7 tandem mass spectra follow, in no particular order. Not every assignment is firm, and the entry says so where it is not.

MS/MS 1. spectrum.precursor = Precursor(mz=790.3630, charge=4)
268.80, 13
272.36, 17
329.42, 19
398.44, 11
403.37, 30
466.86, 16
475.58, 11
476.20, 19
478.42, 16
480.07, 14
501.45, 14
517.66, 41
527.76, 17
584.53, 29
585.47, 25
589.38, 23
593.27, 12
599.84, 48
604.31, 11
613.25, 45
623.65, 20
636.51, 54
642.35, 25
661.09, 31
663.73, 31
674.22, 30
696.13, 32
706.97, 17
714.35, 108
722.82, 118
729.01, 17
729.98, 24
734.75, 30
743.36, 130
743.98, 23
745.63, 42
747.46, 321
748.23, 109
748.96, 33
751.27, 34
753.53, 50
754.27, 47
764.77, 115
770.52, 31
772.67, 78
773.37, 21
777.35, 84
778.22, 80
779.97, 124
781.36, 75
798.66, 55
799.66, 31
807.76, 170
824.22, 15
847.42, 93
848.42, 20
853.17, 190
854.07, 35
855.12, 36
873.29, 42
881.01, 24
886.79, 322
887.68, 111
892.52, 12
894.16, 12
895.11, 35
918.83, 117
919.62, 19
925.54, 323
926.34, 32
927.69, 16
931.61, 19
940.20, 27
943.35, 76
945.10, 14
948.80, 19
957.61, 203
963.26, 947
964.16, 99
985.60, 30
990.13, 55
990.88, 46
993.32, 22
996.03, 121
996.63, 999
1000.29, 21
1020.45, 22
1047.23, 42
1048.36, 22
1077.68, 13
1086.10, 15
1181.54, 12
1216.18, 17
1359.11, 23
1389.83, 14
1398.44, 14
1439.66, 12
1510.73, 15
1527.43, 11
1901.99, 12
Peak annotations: 925.54 (y8) | 613.25 (y11++) | 663.73 (y12++) | 779.97 (y22+++) | 853.17 (y24+++) | 886.79 (y25+++) | 996.03 (b20++) | 747.46 (b7-H2O) | 764.77 (y14++ or b15-NH3++) | 807.76 (y15++ or b16-H2O++) | 847.42 (y24-H2O+++ or y24-NH3+++) | 963.26 (y27+++ or y18++)
Best match: TAVNDTYGSRPASSHSNSTGSRPSSNYSN(deam)R
Certainty: 50%
Not ruled out: TAVNDTYGSRPASSHSNSTGSRPSSN(deam)YSNR, 40%

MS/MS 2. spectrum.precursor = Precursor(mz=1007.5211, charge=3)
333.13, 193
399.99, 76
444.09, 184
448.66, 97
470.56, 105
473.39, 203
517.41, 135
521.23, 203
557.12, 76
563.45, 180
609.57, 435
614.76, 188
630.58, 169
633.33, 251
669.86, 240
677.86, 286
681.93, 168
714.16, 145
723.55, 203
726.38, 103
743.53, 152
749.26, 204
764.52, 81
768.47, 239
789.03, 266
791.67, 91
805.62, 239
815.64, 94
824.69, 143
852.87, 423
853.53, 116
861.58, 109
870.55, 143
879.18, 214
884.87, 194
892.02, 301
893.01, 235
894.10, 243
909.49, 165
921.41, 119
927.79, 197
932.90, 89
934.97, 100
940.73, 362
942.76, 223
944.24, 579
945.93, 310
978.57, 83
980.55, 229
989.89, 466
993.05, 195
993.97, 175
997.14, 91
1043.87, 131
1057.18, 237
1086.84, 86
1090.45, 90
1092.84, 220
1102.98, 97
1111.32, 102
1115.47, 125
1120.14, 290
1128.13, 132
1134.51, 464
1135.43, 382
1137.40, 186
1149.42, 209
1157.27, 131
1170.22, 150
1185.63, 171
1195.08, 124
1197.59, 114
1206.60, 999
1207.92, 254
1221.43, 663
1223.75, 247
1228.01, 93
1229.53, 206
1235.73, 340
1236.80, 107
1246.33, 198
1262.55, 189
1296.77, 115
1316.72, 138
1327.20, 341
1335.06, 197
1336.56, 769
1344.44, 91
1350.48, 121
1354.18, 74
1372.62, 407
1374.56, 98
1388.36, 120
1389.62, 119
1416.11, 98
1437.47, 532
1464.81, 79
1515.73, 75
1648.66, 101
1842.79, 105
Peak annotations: 333.13 (y3) | 609.57 (y5) | 1134.51 (y10) | 1235.73 (y11) | 1372.62 (y12) | 879.18 (y16++) | 993.05 (y18++) | 1057.18 (y19++) | 1137.40 (y20++) | 1229.53 (y22++) | 852.87 (y23+++) | 1336.56 (y24++) | 945.93 (y25+++) | 789.03 (b14++) | 824.69 (b15++) | 1206.60 (b22++) | 1262.55 (b23++) | 1344.44 (b24++) | 1437.47 (b26++) | 1327.20 (y24-H2O++) | 1374.56 (b12-H2O) | 723.55 (b13-H2O++) | 1135.43 (y10 M+1) | 1236.80 (y11 M+1)
Best match: GQYDVALC(cam)KIDEAIAHTPTVIDLYSVK at M+1
Certainty: 40%
Not ruled out: GQ(deam)YDVALC(cam)KIDEAIAHTPTVIDLYSVK, 30%

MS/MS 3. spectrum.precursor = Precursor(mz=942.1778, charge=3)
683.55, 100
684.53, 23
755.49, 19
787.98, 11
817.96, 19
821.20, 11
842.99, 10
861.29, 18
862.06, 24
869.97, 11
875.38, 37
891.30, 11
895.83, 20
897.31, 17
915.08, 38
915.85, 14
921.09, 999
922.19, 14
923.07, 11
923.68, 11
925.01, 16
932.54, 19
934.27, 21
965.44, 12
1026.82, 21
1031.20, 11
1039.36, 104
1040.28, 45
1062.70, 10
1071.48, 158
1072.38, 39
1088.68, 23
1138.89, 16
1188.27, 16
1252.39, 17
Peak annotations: 1071.48 (y18++) | 1088.68 (b19++) | 683.55 (b12++ or b6)
Best match: NALRIDPDN(deam)LEILRDLSLLQAQM(ox)R
Certainty: 40%
Not ruled out: NALRIDPDNLEILRDLSLLQAQM(ox)R at M+1, 10%; N(deam)ALRIDPDNLEILRDLSLLQAQM(ox)R, 5%

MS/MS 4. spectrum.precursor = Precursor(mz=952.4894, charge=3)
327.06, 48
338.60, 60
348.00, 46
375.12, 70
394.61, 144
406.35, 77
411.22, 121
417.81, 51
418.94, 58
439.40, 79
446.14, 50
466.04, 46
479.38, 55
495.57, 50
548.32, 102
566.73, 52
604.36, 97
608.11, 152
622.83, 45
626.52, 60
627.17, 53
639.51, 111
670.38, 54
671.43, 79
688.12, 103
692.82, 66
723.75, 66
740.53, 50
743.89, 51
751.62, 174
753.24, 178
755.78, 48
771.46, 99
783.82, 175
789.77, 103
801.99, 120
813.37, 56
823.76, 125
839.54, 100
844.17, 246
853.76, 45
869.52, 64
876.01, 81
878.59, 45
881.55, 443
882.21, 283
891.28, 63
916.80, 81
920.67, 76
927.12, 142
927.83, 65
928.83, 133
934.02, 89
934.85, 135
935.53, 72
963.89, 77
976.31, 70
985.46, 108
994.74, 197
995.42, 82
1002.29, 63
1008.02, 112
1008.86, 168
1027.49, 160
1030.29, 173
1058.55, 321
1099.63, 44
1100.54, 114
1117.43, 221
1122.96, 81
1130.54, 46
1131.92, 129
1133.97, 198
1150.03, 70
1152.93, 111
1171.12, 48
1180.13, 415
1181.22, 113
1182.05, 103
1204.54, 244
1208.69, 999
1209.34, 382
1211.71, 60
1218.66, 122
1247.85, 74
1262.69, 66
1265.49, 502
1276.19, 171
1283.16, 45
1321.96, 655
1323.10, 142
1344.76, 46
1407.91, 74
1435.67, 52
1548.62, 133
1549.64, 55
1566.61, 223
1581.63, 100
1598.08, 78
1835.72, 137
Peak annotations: 417.81 (y7++) | 604.36 (y10++) | 1008.86 (y16++) | 1058.55 (y17++) | 1122.96 (y18++) | 1180.13 (y19++) | 1208.69 (y20++) | 1265.49 (y21++) | 844.17 (y21+++) | 1321.96 (y22++) | 439.40 (b4) | 740.53 (b7) | 839.54 (b8) | 1130.54 (b10) | 1211.71 (b20++)
Best match: LVLLGDEVYQQNIYQ(deam)DERPFISSK
Certainty: 45%
Not ruled out: LVLLGDEVYQQN(deam)IYQDERPFISSK, 30%; LVLLGDEVYQQ(deam)NIYQDERPFISSK, 15%; LVLLGDEVYQ(deam)QNIYQDERPFISSK, 10%

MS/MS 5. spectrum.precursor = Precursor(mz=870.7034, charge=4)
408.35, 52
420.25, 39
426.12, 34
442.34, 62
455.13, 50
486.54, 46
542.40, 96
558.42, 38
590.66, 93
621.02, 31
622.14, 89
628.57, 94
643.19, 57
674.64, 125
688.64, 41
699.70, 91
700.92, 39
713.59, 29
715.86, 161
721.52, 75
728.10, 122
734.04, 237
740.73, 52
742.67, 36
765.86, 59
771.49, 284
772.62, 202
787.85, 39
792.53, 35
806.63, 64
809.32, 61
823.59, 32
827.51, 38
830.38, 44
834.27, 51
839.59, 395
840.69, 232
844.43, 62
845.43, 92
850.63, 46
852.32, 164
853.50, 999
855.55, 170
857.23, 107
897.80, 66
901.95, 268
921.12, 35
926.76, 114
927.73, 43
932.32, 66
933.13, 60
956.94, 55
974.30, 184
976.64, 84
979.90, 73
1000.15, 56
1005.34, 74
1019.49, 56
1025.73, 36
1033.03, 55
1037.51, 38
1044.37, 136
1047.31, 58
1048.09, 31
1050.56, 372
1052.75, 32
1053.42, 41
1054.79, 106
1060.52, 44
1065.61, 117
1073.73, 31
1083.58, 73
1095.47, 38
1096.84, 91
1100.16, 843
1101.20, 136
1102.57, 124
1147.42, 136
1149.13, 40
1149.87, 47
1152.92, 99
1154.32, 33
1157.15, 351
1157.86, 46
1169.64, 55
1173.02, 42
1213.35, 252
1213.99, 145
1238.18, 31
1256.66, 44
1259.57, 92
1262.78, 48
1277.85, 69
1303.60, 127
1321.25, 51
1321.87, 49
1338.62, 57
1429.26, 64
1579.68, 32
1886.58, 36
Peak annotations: 542.40 (y4) | 742.67 (y6) | 839.59 (y7) | 926.76 (y8) | 1054.79 (y9) | 792.53 (b8) | 1303.60 (b13) | 844.43 (b17++) | 901.95 (b18++) | 1050.56 (b21++) | 1100.16 (b22++) | 1157.15 (b23++) | 1213.99 (b24++) | 1277.85 (b25++) | 852.32 (b25+++) | 1321.25 (b26++) | 1262.78 (y11-H2O) | 1102.57 (b11-NH3) | 840.69 (y7 M+1) | 927.73 (y8 M+1)
Best match: TSSSSADRPQ(deam)TLANKAADQGLVILQSPTVGYFR
Certainty: 75%
Not ruled out: TSSSSADRPQTLAN(deam)KAADQGLVILQSPTVGYFR, 10%

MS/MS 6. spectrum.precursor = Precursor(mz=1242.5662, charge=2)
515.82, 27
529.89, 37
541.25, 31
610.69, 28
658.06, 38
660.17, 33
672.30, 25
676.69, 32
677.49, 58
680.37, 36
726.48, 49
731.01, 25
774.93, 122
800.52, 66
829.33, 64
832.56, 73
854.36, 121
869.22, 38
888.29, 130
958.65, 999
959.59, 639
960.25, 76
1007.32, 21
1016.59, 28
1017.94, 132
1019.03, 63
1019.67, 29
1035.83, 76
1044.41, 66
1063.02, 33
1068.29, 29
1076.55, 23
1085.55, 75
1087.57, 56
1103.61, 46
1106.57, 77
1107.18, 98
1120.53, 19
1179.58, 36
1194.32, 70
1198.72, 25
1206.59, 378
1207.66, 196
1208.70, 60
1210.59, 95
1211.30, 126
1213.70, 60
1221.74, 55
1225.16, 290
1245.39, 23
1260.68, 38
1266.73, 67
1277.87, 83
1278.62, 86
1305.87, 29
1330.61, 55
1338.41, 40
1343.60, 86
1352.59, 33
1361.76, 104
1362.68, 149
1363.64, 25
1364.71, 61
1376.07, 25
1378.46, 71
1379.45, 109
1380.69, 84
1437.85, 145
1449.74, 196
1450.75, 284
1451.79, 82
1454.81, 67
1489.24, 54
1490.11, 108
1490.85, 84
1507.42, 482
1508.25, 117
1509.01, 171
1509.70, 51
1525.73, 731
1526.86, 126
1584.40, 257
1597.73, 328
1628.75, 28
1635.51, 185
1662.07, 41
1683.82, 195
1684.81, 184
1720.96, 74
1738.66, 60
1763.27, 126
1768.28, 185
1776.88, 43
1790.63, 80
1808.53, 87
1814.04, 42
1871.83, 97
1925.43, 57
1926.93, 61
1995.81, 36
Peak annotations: 958.65 (y8) | 1206.59 (y10) | 1362.68 (y12) | 1449.74 (y13) | 1683.82 (y15) | 672.30 (b7) | 888.29 (b9) | 1179.58 (b12) | 1278.62 (b13) | 1087.57 (y9-H2O) | 541.25 (b6-H2O) | 1260.68 (b13-H2O) | 1361.76 (b14-H2O) | 1509.70 (b15-NH3) | 959.59 (y8 M+1) | 1207.66 (y10 M+1) | 1363.64 (y12 M+1) | 1684.81 (y15 M+1)
Best match: SAAEEALQ(deam)SFSGVTM(ox)PNAEQPFR
Certainty: 30%
Not ruled out: SAAEEALQSFSGVTM(ox)PNAEQ(deam)PFR, 10%; SAAEEALQSFSGVTM(ox)PN(deam)AEQPFR, 5%

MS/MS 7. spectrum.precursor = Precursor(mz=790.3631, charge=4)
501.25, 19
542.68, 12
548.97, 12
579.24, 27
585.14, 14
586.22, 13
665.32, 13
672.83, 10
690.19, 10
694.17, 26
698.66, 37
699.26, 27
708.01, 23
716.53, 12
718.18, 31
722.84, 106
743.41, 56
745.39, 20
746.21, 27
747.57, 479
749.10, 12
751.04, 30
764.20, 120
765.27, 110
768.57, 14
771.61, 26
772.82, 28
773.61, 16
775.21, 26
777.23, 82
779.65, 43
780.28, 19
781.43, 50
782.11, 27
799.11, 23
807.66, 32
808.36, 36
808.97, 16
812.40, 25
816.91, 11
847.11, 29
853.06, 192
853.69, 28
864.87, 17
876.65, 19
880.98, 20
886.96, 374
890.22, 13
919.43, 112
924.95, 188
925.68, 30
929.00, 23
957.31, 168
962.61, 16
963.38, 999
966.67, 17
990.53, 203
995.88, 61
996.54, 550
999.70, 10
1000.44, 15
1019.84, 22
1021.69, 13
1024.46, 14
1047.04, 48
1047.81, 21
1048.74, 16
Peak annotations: 919.43 (y17++) | 963.38 (y18++) | 1047.04 (y20++) | 853.06 (y24+++) | 924.95 (y26+++) | 772.82 (b15++)
Best match: TAVNDTYGSRPASSHSNSTGSRPSSNYSNR at M+1
Certainty: 95%
PTMs: none | Chemical formula: C126H197N45O51 | Bond coverage: 6 of 29

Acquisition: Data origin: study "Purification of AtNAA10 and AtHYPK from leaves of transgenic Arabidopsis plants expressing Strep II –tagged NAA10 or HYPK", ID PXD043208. Sample: Arabidopsis thaliana. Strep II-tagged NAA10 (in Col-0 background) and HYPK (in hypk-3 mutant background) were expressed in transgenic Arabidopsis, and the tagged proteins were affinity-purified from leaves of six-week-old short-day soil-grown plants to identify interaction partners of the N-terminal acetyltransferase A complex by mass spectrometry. Proteolysis: trypsin. Instrument = Q Exactive HF; fragmentation = CID. Fragment m/z values are accurate only to about 0.5.